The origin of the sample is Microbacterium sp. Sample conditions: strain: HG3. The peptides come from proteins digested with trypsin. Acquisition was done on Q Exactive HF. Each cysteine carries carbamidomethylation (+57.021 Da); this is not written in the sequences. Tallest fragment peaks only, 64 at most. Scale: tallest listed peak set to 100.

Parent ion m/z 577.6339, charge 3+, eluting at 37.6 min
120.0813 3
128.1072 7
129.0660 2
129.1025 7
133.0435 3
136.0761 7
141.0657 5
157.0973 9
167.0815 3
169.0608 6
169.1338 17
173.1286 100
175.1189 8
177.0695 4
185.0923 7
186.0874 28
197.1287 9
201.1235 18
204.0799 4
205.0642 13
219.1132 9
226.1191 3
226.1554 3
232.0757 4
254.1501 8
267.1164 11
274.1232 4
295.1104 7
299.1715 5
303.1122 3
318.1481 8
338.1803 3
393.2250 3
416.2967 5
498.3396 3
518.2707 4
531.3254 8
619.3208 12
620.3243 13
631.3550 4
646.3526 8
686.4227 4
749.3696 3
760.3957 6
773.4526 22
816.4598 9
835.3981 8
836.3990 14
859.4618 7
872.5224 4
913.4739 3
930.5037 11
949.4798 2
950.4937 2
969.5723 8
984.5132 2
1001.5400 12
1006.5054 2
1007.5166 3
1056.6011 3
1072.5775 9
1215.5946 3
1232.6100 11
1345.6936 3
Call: TVGQICAANGIDDRLK, almost certain
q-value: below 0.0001 | Measured neutral mass: 1729.880 Da | Order not shown by the fragments: T1-V2, G3-Q4, G10-I11, R14-K16
Annotation:
120.0813 3 n/a
128.1072 7 n/a
129.0660 2 n/a
129.1025 7 y1-H2O
133.0435 3 imm C(cam)
136.0761 7 n/a
141.0657 5 n/a
157.0973 9 n/a
167.0815 3 n/a
169.0608 6 n/a
169.1338 17 n/a
173.1286 100 a2
175.1189 8 n/a
177.0695 4 n/a
185.0923 7 n/a
186.0874 28 n/a
197.1287 9 n/a
201.1235 18 b2
204.0799 4 n/a
205.0642 13 n/a
219.1132 9 n/a
226.1191 3 n/a
226.1554 3 n/a
232.0757 4 n/a
254.1501 8 n/a
267.1164 11 n/a
274.1232 4 n/a
295.1104 7 n/a
299.1715 5 internal GQI
303.1122 3 internal CAA
318.1481 8 n/a
338.1803 3 n/a
393.2250 3 n/a
416.2967 5 y3
498.3396 3 n/a
518.2707 4 n/a
531.3254 8 y4
619.3208 12 n/a
620.3243 13 n/a
631.3550 4 n/a
646.3526 8 y5
686.4227 4 n/a
749.3696 3 n/a
760.3957 6 n/a
773.4526 22 n/a
816.4598 9 y7
835.3981 8 n/a
836.3990 14 n/a
859.4618 7 n/a
872.5224 4 n/a
913.4739 3 y8-NH3
930.5037 11 y8
949.4798 2 n/a
950.4937 2 n/a
969.5723 8 n/a
984.5132 2 y9-NH3
1001.5400 12 y9
1006.5054 2 n/a
1007.5166 3 n/a
1056.6011 3 n/a
1072.5775 9 y10
1215.5946 3 n/a
1232.6100 11 y11
1345.6936 3 y12
Likely co-fragmented peptide: YMVELASGQR, charge 2, m/z 577.29; its peaks: y1 175.1189, b2 295.1104, y5 518.2707, y6 631.3550, y7 760.3957, y8 859.4618